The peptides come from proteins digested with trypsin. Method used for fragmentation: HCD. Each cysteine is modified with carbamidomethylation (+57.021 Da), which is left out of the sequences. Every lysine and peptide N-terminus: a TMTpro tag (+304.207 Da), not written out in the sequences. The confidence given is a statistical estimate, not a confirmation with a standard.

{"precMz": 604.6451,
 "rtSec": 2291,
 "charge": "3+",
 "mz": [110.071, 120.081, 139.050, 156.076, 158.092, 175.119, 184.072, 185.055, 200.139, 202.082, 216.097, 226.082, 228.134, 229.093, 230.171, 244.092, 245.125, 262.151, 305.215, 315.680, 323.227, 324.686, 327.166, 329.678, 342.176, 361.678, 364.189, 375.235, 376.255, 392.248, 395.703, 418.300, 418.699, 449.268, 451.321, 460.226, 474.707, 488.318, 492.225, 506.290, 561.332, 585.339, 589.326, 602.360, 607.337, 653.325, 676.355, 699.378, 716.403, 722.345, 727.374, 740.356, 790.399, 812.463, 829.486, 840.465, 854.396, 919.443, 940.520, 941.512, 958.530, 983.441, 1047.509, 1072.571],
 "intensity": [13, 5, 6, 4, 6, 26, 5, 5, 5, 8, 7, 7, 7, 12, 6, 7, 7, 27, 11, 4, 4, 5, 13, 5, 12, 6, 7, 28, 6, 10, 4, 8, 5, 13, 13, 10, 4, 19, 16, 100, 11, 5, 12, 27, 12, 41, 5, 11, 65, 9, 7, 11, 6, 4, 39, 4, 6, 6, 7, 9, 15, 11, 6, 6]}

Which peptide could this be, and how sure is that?
SGGM(+15.99)SNELNNIISR
Estimated confidence: 99%

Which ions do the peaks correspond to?
| m/z | ion |
|---|---|
| 158.092 | y1-NH3 |
| 175.119 | y1 |
| 184.072 | int SN-H2O |
| 200.139 | int LN-CO |
| 202.082 | int SN |
| 216.097 | int NE-CO |
| 226.082 | int NE-H2O |
| 228.134 | int LN |
| 229.093 | int NN |
| 244.092 | int NE |
| 245.125 | y2-NH3 |
| 262.151 | y2 |
| 305.215 | cleaved tag |
| 342.176 | int LNN |
| 375.235 | y3 |
| 392.248 | b1 |
| 449.268 | b2 |
| 488.318 | y4 |
| 506.290 | b3 |
| 585.339 | y5-NH3 |
| 589.326 | b4-CH4SO |
| 602.360 | y5 |
| 653.325 | b4 |
| 676.355 | b5-CH4SO |
| 699.378 | y6-NH3 |
| 716.403 | y6 |
| 722.345 | b5-H2O |
| 740.356 | b5 |
| 790.399 | b6-CH4SO |
| 812.463 | y7-NH3 |
| 829.486 | y7 |
| 854.396 | b6 |
| 919.443 | b7-CH4SO |
| 940.520 | y8-H2O |
| 941.512 | y8-NH3 |
| 958.530 | y8 |
| 983.441 | b7 |
| 1072.571 | y9 |

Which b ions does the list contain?
b1, b2, b3, b4, b5, b6 and b7.